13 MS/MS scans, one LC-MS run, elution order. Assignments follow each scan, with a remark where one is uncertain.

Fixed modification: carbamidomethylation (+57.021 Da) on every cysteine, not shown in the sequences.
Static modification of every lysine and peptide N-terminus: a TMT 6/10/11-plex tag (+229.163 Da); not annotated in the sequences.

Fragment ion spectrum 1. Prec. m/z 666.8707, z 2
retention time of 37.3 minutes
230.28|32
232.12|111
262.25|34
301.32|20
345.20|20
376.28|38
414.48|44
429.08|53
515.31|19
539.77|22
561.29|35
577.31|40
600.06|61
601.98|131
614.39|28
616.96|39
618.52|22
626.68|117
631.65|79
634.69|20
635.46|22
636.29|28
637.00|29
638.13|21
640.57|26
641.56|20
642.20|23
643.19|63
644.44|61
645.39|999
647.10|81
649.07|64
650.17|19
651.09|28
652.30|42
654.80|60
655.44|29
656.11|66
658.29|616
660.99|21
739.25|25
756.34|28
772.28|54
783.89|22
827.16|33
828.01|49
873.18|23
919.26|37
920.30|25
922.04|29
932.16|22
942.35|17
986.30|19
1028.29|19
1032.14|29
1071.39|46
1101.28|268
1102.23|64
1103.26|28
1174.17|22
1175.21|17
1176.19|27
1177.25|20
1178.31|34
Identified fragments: y2 = 232.12; y5 = 561.29; y8 = 919.26; b4 = 643.19; b5 = 772.28; b8 = 1101.28; y8 M+1 = 920.30; b8 M+1 = 1102.23
Potential peptides: {"AITQETIN[+0.9840]GR": "99%"}
Modified residues: deamidation on N8
Calculated monoisotopic mass: 1331.7248 Da

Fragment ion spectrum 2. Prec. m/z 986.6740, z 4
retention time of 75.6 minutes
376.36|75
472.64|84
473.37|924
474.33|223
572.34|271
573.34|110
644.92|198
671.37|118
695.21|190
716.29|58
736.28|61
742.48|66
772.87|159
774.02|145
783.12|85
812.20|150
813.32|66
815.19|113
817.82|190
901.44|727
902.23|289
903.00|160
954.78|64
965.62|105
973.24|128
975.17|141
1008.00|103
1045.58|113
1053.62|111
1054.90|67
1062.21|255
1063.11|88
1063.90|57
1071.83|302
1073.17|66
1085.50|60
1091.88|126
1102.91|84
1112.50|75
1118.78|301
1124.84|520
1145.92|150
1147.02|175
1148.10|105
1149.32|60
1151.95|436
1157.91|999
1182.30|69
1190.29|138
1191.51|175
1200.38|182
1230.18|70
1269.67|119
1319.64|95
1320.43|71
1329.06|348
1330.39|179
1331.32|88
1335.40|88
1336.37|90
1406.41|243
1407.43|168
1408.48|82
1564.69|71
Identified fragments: y1 = 376.36; y2 = 473.37; y3 = 572.34; y4 = 671.37; y5 = 742.48; y13++ = 772.87; y15++ = 901.44; y16++ = 965.62; y17++ = 1045.58; y18++ = 1102.91; b5 = 812.20; b6 = 975.17; b10 = 1335.40; b11 = 1406.41; b13 = 1564.69; b18++ = 1071.83; b20++ = 1200.38; b22-H2O++ = 1319.64; y20++ or y10 = 1190.29; y2 M+1 = 474.33; y3 M+1 = 573.34; b5 M+1 = 813.32; b10 M+1 = 1336.37; b11 M+1 = 1407.43
Potential peptides: {"CSDGYYGDSTAGTSSDCQPCPCPGGSSCAVVPK picked at isotope +1": "60%", "CSDGYYGDSTAGTSSDCQ[+0.9840]PCPCPGGSSCAVVPK": "5%", "something else": "35%"}

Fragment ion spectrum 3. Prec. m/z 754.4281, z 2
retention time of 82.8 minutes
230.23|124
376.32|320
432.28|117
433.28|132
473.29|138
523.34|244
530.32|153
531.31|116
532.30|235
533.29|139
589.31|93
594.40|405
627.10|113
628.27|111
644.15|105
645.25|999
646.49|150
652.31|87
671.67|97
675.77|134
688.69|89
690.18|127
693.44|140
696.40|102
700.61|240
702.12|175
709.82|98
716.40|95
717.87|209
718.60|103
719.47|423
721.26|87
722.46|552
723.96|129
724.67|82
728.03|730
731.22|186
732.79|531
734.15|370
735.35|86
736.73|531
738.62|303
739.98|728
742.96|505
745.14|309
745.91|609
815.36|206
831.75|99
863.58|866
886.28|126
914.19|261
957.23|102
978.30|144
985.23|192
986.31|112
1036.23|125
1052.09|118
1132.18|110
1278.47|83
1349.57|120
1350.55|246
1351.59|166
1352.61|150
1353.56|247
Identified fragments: y1 = 376.32; y2 = 523.34; y3 = 594.40; y4 = 693.44; y6 = 863.58; y6++ = 432.28; b3 = 530.32; b4 = 645.25; b6 = 815.36; parent-H2O++ = 745.14
Potential peptides: {"N[+0.9840]GQDLGVAFK": "85%", "NGQ[+0.9840]DLGVAFK": "10%"}
Modified residues: deamidation on N1
Calculated monoisotopic mass: 1506.8448 Da

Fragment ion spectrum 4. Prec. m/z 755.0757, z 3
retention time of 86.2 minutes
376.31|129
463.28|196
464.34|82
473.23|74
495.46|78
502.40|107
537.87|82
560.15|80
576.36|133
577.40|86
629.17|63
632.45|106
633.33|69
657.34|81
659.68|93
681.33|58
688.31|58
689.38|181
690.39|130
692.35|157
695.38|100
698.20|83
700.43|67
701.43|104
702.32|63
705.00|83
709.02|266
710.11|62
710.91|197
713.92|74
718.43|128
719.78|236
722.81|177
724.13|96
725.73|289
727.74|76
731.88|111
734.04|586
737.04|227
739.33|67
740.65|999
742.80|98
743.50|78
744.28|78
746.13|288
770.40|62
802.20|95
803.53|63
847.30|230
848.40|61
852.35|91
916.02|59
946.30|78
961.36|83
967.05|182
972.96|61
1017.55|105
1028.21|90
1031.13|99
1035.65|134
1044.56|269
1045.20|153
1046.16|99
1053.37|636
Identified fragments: y8++ = 495.46; y12++ = 659.68; y13++ = 709.02; y16++ = 852.35; b5 = 718.43; b6 = 847.30; b9++ = 537.87; b12++ = 688.31; b18++ = 1045.20; y5-NH3 = 657.34; y6-NH3 = 770.40; b5-NH3 = 701.43; y9++ or b3 = 560.15; y18++ or b17++ = 967.05; b6 M+1 = 848.40
Potential peptides: {"TTQSAEVGAAETTLTELRR": "90%"}
Modified residues: only the fixed ones
Calculated monoisotopic mass: 2262.2018 Da
Specificity: one end was not made by the enzyme

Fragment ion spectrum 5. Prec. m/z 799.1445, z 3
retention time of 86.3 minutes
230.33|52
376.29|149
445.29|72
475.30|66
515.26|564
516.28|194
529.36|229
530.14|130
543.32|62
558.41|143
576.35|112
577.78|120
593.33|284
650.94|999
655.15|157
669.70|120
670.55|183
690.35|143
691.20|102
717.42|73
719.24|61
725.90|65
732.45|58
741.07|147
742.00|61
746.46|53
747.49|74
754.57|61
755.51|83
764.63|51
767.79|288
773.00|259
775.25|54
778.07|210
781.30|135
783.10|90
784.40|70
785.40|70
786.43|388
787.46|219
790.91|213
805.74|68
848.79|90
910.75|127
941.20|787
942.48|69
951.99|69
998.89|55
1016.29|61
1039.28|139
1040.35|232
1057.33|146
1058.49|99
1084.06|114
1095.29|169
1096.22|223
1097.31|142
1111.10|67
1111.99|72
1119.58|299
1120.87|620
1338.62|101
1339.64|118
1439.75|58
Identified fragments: y1 = 376.29; y2 = 475.30; y3 = 576.35; y5 = 786.43; y11 = 1338.62; y11++ = 669.70; y12++ = 848.79; y14++ = 941.20; y15++ = 998.89; b3 = 515.26; b6 = 1057.33; b6++ = 529.36; b7++ = 577.78; b9++ = 655.15; b10++ = 690.35; b11++ = 741.07; b12++ = 805.74; b14++ = 910.75; y3-H2O = 558.41; b15-H2O++ = 951.99; b3 M+1 = 516.28; y5 M+1 = 787.46; b6 M+1 = 1058.49
Potential peptides: {"GLN[+0.9840]GQKPPGATEPITVK": "95%"}
Modified residues: deamidation on N3
Calculated monoisotopic mass: 2394.4091 Da

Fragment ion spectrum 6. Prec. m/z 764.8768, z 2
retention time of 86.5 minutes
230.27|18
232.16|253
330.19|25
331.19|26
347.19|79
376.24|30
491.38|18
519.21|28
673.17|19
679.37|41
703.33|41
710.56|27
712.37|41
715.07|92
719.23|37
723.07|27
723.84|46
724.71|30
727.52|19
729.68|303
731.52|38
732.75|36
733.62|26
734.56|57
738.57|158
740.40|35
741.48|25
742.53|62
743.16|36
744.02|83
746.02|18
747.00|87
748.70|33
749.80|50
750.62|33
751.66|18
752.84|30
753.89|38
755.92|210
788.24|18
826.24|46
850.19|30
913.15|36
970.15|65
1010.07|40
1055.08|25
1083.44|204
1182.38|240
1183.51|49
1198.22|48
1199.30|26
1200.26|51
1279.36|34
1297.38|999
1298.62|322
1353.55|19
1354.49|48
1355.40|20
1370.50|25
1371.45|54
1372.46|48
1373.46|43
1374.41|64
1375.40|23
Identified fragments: y2 = 232.16; y3 = 347.19; y7 = 703.33; y8 = 850.19; b1 = 331.19; b3 = 519.21; b4 = 679.37; b5 = 826.24; b6 = 913.15; b7 = 970.15; b8 = 1083.44; b9 = 1182.38; b10 = 1297.38; b11 = 1354.49; b10-H2O = 1279.36; parent-H2O++ = 755.92; b9 M+1 = 1183.51; b11 M+1 = 1355.40
Potential peptides: {"TGMCFSGLVN[+0.9840]GR": "99%"}
Modified residues: deamidation on N10
Calculated monoisotopic mass: 1527.7377 Da

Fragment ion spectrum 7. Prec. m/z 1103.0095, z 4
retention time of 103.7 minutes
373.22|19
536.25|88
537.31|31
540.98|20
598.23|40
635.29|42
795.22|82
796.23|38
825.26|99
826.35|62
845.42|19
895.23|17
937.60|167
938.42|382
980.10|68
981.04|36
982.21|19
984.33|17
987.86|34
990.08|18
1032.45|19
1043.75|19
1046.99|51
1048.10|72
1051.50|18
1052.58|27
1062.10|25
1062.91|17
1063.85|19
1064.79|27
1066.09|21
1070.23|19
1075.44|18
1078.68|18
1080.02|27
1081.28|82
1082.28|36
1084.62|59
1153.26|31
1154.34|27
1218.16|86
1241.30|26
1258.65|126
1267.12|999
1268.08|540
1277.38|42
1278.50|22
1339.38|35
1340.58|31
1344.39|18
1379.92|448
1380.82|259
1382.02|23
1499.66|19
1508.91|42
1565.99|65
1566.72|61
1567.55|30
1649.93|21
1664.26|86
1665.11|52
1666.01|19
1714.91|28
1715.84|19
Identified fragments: y2 = 536.25; y3 = 635.29; y4 = 795.22; y6 = 980.10; y7 = 1081.28; y9 = 1277.38; y12++ = 825.26; y15++ = 938.42; b18++ = 1153.26; b21++ = 1267.12; b24++ = 1379.92; y2 M+1 = 537.31; y4 M+1 = 796.23; y6 M+1 = 981.04; y7 M+1 = 1082.28; y9 M+1 = 1278.50
Potential peptides: {"RPGASIQETCISCECDPDGAVPGAPCDPVTGQCVCK picked at isotope +2": "85%", "RPGASIQ[+0.9840]ETCISCECDPDGAVPGAPCDPVTGQCVCK picked at isotope +1": "5%"}
Modified residues: only the fixed ones
Calculated monoisotopic mass: 4405.9934 Da

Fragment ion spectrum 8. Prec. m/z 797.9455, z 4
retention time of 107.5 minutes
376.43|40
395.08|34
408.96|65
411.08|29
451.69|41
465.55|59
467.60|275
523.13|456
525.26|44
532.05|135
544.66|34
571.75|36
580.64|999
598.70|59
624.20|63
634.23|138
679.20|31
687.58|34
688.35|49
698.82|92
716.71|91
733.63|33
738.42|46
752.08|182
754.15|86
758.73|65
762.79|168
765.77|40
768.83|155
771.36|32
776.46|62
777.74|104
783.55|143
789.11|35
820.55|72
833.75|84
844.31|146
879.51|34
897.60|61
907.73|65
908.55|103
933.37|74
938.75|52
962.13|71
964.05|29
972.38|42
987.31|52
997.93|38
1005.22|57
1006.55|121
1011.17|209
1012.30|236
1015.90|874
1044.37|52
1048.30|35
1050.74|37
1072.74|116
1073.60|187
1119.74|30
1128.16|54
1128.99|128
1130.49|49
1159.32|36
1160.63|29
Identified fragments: y1 = 376.43; y2 = 733.63; y3 = 820.55; y4++ = 467.60; y7++ = 634.23; y9++ = 762.79; y10++ = 844.31; y11++ = 879.51; y14++ = 1015.90; y16+++ = 754.15; b5++ = 523.13; b6++ = 580.64; b9++ = 716.71; b10++ = 752.08; b11++ = 833.75; b12++ = 897.60; b13++ = 962.13; b16++ = 1128.99; y14-H2O++ = 1006.55; a2 = 687.58
Potential peptides: {"KQTIDN[+0.9840]SQGAYQEAFDISKK": "85%", "KQTIDNSQ[+0.9840]GAYQEAFDISKK": "5%"}
Modified residues: deamidation on N6
Calculated monoisotopic mass: 3187.7536 Da

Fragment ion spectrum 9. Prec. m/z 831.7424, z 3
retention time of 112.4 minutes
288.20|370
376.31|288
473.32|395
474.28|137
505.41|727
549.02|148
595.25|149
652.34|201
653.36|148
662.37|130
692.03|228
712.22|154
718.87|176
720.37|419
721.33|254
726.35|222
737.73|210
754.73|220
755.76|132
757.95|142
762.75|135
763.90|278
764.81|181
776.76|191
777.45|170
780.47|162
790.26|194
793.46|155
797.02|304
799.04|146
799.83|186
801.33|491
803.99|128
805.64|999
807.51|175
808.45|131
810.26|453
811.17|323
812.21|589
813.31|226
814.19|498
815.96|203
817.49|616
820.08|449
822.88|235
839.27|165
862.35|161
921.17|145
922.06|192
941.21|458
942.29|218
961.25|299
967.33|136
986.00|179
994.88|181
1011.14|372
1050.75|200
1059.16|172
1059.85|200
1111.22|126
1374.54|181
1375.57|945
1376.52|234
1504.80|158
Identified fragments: y1 = 376.31; y2 = 505.41; y3 = 652.34; y4 = 812.21; y5 = 941.21; y11++ = 763.90; b3 = 595.25; b4 = 726.35; b5 = 839.27; b6 = 967.33; b7++ = 549.02; b10++ = 692.03; b11++ = 720.37; b12++ = 776.76; b15++ = 994.88; b16++ = 1059.85; b15-H2O++ = 986.00; y4 M+1 = 813.31; y5 M+1 = 942.29
Potential peptides: {"HDIMIQEN[+0.9840]GNGLECFEK": "50%", "HDIMIQENGN[+0.9840]GLECFEK": "45%"}

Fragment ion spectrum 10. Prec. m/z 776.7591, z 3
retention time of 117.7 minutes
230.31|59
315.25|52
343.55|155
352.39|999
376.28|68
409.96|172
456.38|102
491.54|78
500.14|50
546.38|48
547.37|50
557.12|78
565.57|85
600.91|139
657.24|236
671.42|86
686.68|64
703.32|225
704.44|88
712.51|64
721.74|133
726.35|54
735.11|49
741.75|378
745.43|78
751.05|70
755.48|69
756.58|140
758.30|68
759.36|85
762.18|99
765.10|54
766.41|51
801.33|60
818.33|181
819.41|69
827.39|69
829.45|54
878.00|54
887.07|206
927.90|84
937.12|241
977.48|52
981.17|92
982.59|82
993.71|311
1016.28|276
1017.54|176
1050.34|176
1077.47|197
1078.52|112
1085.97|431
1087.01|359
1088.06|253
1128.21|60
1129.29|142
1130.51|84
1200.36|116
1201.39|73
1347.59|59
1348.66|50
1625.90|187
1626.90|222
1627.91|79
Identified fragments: y4 = 703.32; y4++ = 352.39; y5 = 818.33; y5++ = 409.96; y6 = 981.17; y10++ = 721.74; y12++ = 829.45; y14++ = 937.12; y15++ = 993.71; b2 = 456.38; b3 = 557.12; b4 = 671.42; b5 = 758.30; b7 = 1016.28; b8 = 1129.29; b8++ = 565.57; b9 = 1200.36; b9++ = 600.91; b10 = 1347.59; b15++ = 1077.47; y5-NH3 = 801.33; y14-H2O++ = 927.90; y4 M+1 = 704.44; y5 M+1 = 819.41; b9 M+1 = 1201.39; b10 M+1 = 1348.66
Potential peptides: {"LITNSEEIAFYN[+0.9840]GNKR": "98%"}
Modified residues: deamidation on N12
Calculated monoisotopic mass: 2327.2527 Da

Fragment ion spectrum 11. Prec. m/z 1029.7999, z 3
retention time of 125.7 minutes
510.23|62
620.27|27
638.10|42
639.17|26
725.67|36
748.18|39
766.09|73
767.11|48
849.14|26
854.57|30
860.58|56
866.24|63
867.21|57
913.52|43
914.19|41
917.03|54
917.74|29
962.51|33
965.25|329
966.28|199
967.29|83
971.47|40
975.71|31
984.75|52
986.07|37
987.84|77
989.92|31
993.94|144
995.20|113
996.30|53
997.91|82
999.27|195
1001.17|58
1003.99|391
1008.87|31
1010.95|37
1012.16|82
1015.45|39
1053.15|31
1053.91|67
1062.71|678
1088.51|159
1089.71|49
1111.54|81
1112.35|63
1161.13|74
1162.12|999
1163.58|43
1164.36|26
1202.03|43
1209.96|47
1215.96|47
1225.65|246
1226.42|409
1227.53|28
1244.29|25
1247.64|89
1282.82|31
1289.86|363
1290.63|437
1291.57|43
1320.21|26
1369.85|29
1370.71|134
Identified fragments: y5 = 638.10; y6 = 766.09; y16++ = 984.75; y19++ = 1111.54; y23++ = 1290.63; b6 = 866.24; b7 = 965.25; b20++ = 1225.65; b21++ = 1289.86; y6-H2O = 748.18; b7 M+1 = 966.28
Potential peptides: {"YDGSTIVPGEQGAEYQHFIQQCTDD": "90%"}
Modified residues: only the fixed ones
Calculated monoisotopic mass: 3086.3766 Da
Specificity: one end was not made by the enzyme

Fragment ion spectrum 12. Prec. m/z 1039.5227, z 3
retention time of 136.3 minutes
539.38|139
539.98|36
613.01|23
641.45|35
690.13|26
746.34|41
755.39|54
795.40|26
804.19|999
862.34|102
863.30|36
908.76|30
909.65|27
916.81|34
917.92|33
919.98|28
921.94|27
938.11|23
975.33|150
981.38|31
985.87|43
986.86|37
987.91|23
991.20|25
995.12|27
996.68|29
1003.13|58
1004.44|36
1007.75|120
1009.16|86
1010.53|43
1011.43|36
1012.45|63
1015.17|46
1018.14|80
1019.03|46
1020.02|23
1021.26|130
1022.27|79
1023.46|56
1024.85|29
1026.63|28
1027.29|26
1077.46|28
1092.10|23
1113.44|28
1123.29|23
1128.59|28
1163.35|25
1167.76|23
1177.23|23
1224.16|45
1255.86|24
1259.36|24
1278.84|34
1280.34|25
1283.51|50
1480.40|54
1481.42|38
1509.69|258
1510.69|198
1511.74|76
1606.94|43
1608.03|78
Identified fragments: y5 = 862.34; y8 = 1283.51; y10 = 1509.69; y10++ = 755.39; b5++ = 539.38; b10 = 1606.94; b10++ = 804.19; y6-H2O = 1004.44; y5 M+1 = 863.30; y10 M+1 = 1510.69
Potential peptides: {"VFEKDFGPIDPECTCPTCQK picked at isotope +1": "99%"}
Modified residues: only the fixed ones
Calculated monoisotopic mass: 3114.5433 Da

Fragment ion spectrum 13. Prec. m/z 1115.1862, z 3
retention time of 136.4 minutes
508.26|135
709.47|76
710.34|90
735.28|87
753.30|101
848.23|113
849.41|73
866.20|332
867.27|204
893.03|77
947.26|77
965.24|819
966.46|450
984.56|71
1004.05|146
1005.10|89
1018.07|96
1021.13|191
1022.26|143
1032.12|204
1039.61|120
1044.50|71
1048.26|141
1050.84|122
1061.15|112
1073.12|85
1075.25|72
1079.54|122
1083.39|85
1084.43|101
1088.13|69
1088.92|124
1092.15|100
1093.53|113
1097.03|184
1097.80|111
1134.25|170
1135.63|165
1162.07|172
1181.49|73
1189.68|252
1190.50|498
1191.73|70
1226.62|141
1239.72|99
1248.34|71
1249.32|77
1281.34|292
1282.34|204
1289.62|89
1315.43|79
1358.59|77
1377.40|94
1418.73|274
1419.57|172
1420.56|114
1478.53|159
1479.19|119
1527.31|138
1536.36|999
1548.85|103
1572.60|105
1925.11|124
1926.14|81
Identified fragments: y7 = 893.03; y8 = 1021.13; y9 = 1134.25; y10 = 1281.34; y11++ = 709.47; y17++ = 1048.26; y20++ = 1190.50; y21++ = 1239.72; y25++ = 1418.73; b2 = 508.26; b6 = 866.20; b7 = 965.24; b10 = 1248.34; b17++ = 1032.12; b19++ = 1162.07; b24++ = 1478.53; b5-H2O = 735.28; b6-H2O = 848.23; b8-H2O = 1044.50; b11-H2O = 1358.59; b5 or b13++ = 753.30; b6-H2O M+1 = 849.41; b6 M+1 = 867.27; y8 M+1 = 1022.26; y10 M+1 = 1282.34
Potential peptides: {"YDGSTIVPGEQGAEYQ[+0.9840]HFIQQCTDDVR": "45%", "YDGSTIVPGEQGAEYQHFIQ[+0.9840]QCTDDVR": "20%", "YDGSTIVPGEQ[+0.9840]GAEYQHFIQQCTDDVR": "10%", "YDGSTIVPGEQGAEYQHFIQQ[+0.9840]CTDDVR": "10%", "something else": "15%"}

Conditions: Sampled organism(s): Homo sapiens. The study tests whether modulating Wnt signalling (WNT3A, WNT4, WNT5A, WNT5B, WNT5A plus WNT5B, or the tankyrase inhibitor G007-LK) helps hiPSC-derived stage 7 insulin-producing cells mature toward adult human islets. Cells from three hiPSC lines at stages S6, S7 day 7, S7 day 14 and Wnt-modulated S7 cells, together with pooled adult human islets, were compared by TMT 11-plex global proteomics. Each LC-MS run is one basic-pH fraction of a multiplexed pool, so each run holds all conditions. Conditions of this sample: run type: fraction series; material: hiPSC-derived pancreatic endocrine cells and adult pancreatic islets (mixed in TMT pool); extract: basic pH reversed-phase peptide fraction. Proteolysis was carried out with trypsin. Instrument used: Orbitrap Fusion. Fragmentation used: CID. Low-resolution MS/MS; allow 0.5 m/z on fragment masses.